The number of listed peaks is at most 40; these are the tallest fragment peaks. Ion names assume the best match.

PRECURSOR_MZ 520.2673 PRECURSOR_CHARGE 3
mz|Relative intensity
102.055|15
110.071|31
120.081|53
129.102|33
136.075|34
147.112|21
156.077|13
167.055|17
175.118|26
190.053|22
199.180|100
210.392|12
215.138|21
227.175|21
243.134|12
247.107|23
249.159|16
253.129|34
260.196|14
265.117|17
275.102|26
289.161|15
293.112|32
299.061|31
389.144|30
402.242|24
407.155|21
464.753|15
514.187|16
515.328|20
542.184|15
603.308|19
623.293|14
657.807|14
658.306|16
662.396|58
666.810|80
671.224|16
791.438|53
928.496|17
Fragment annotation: 175.118 -> y1 +R; 289.161 -> y2 +N; 402.242 -> y3 +I; 515.328 -> y4 +I; 662.396 -> y5 +F; 791.438 -> y6 +E; 928.496 -> y7 +H; 464.753 -> y7++; 623.293 -> y10++ +SDD; 666.810 -> y11++ +S; 227.175 -> b2 +LI; 657.807 -> y11-H2O++; 199.180 -> a2; 102.055 -> E immonium; 110.071 -> H immonium; 120.081 -> F immonium; 658.306 -> y11-H2O++ isotope
Best candidate: LISSDDHEFIINR - near certain, 99%
Monoisotopic mass: 1557.7787 Da; Mass error: +0.9 ppm; Cleavages seen: 9 of 12; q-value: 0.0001; Protein: Elongin-C (LOC116298834, A0A6P8IC78); Precursor neutral mass: 1557.780 Da; Order not shown by the fragments: S4-D6

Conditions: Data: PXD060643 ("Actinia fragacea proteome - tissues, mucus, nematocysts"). Source organism: Actinia fragacea. Sample details: material: nematocysts; extract: SDT buffer protein extract, trypsin digest. Enzyme used for proteolysis: trypsin. MS used: Q Exactive HF.